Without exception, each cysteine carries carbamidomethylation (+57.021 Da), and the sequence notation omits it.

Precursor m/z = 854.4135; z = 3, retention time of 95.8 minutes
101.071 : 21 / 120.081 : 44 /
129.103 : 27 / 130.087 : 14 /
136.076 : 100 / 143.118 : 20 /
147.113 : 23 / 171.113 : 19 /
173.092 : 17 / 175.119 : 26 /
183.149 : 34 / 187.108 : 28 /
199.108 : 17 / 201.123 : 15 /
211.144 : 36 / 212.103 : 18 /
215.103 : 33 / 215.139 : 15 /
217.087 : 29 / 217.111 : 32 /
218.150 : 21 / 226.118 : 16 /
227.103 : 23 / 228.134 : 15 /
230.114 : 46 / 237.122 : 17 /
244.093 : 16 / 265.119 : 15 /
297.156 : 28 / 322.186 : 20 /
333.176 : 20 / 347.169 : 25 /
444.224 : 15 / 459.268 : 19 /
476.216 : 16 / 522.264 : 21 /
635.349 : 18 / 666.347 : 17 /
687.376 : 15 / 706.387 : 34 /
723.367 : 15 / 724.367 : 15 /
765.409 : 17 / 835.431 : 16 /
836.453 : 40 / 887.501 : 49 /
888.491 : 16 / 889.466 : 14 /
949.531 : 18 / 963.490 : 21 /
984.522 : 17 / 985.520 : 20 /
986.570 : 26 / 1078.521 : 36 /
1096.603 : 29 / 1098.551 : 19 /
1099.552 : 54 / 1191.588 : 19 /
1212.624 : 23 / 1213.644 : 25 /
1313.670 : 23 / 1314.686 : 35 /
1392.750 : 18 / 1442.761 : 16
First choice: IEM(ox)LENDDLAPLIDQEALAEFR
Assignment confidence: 85%
Monoisotopic mass: 2560.2367 Da
Backbone bonds with an ion: 10 of 21
Neutral mass: 2560.219 Da
Stretches of unproven order: I1-L12
Ion assignments:
175.119 → y1
322.186 → y2
226.118 → y3²⁺
522.264 → y4
635.349 → y5
706.387 → y6
835.431 → y7
963.490 → y8
1078.521 → y9
1191.588 → y10
217.111 → y3-H2O²⁺
215.139 → a2
101.071 → immonium Q
120.081 → immonium F

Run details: Enzyme used for proteolysis: trypsin. Precursors were fragmented using HCD.